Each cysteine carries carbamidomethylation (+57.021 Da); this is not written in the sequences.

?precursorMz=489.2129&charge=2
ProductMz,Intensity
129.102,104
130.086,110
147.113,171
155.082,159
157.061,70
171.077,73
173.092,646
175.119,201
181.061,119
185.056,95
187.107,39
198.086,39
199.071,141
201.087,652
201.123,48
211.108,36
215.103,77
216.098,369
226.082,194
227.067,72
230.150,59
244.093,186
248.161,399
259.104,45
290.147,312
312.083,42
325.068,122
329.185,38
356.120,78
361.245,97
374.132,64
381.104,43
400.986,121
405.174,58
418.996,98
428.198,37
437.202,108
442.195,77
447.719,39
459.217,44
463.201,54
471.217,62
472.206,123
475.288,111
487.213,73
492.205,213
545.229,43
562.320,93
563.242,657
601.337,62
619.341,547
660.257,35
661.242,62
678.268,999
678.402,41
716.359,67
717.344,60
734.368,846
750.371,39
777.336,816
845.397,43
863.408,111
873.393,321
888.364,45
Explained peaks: 678.268 (y6+), 777.336 (y7+), 563.242 (y5+), 201.087 (b2+), 173.092 (a2+), 290.147 (y2+), 492.205 (y4+), 175.119 (y1+), 215.103 (internal VD), 661.242 (y6-NH3+), 405.174 (y3+), 888.364 (y8-H2O+), 545.229 (y5-H2O+), 187.107 (internal VD-CO), 660.257 (y6-H2O+)
Suggested sequence: AEVDASDDR (very high, 99%)
Modifications: none | Elemental formula: C37H60N12O19 | Monoisotopic mass: 976.4098 Da | Share of listed intensity explained: 44% | Bond coverage: 7 of 8 | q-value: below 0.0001 | Protein: Threonine--tRNA ligase (thrS, P9WFT5) | Observed mass: 976.411 Da | Order not shown by the fragments: A1-E2
Probable co-eluting peptide: NEDGSNITK (2+, m/z 489.23): 147.113 (y1+), 244.093 (b2+), 248.161 (y2+), 361.245 (y3+), 475.288 (y4+), 562.320 (y5+), 619.341 (y6+), 734.368 (y7+), 863.408 (y8+)

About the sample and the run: Sample source (organism): Mycobacterium tuberculosis H37Rv. Protease for the digest: trypsin. MS instrument: Orbitrap Eclipse.